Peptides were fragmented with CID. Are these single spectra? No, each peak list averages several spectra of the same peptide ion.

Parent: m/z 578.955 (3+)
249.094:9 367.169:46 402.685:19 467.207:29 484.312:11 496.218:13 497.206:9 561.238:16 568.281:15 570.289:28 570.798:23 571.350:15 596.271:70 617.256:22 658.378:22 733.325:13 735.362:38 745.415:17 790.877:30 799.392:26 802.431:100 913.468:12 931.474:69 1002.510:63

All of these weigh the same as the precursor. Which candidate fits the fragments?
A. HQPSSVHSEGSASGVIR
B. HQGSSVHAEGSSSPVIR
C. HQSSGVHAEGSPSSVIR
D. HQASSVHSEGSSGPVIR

It is B, HQGSSVHAEGSSSPVIR. In terms of matched b and y ions, the counts are 2 for A, 16 for B, 14 for C and 3 for D.

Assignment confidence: almost certain
Matched peaks:
484.312	y(4)
571.350	y(5)
658.378	y(6)
745.415	y(7)
802.431	y(8)
931.474	y(9)
1002.510	y(10)
570.289	y(11) 2+
735.362	y(15) 2+
799.392	y(16) 2+
497.206	b(5)
596.271	b(6)
733.325	b(7)
367.169	b(7) 2+
402.685	b(8) 2+
467.207	b(9) 2+
913.468	y(9)-H2O
790.877	y(16)-NH3 2+
249.094	b(2)-NH3
617.256	b(13)-H2O 2+
568.281	a(6)
570.798	y(11) 2+ isotope